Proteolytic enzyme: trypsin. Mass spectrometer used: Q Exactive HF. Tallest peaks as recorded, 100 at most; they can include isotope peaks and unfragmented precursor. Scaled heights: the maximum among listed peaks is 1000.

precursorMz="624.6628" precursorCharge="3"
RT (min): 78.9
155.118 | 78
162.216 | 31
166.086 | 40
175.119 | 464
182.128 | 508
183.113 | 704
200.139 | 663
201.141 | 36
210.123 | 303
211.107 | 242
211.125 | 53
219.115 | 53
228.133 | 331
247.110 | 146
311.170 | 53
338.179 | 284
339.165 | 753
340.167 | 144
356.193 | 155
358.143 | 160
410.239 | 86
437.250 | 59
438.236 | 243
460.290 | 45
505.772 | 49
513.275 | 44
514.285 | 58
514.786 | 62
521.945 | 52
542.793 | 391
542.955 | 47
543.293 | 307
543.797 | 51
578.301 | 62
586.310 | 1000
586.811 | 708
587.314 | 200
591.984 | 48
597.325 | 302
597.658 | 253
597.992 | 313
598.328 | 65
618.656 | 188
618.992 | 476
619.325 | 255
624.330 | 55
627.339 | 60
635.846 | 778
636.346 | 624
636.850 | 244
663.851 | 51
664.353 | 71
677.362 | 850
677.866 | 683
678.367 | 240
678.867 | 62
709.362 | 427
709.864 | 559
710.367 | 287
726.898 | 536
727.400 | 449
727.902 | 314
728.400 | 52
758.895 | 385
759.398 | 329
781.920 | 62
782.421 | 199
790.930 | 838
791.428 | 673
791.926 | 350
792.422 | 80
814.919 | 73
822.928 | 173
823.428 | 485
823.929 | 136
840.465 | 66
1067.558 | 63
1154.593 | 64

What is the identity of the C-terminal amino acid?
Residue: arginine (R).

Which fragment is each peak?
m/z 175.119: y1
m/z 460.290: y4
m/z 437.250: y8^2
m/z 514.285: y10^2
m/z 542.793: y11^2
m/z 586.310: y12^2
m/z 635.846: y13^2
m/z 709.362: y14^2
m/z 758.895: y15^2
m/z 822.928: y16^2
m/z 228.133: b2
m/z 356.193: b3
m/z 505.772: y10-NH3^2
m/z 1067.558: y11-NH3
m/z 1154.593: y12-NH3
m/z 627.339: y13-NH3^2
m/z 677.362: y14-CH4SO^2
m/z 726.898: y15-CH4SO^2
m/z 790.930: y16-CH4SO^2
m/z 210.123: b2-H2O
m/z 211.107: b2-NH3
m/z 338.179: b3-H2O
m/z 339.165: b3-NH3
m/z 438.236: b4-NH3
m/z 200.139: a2
m/z 618.656: parent-H2O^3
m/z 618.992: parent-NH3^3
m/z 219.115: int. VM(+15.99)-CO
m/z 247.110: int. VM(+15.99)
m/z 201.141: a2 iso1
m/z 211.125: b2-H2O iso1
m/z 340.167: b3-NH3 iso1
m/z 514.786: y10^2 iso1
m/z 543.293: y11^2 iso1
m/z 543.797: y11^2 iso2
m/z 586.811: y12^2 iso1
m/z 587.314: y12^2 iso2
m/z 619.325: parent-NH3^3 iso1
m/z 636.346: y13^2 iso1
m/z 636.850: y13^2 iso2
m/z 677.866: y14-CH4SO^2 iso1
m/z 678.367: y14-CH4SO^2 iso2
m/z 678.867: y14-CH4SO^2 iso3
m/z 709.864: y14^2 iso1
m/z 710.367: y14^2 iso2
m/z 727.400: y15-CH4SO^2 iso1
m/z 727.902: y15-CH4SO^2 iso2
m/z 728.400: y15-CH4SO^2 iso3
m/z 759.398: y15^2 iso1
m/z 791.428: y16-CH4SO^2 iso1
m/z 791.926: y16-CH4SO^2 iso2
m/z 792.422: y16-CH4SO^2 iso3

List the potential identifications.
QVQVM(+15.99)VSGPGAGRETAIR
Conf.: 99%

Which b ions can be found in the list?
b2 and b3.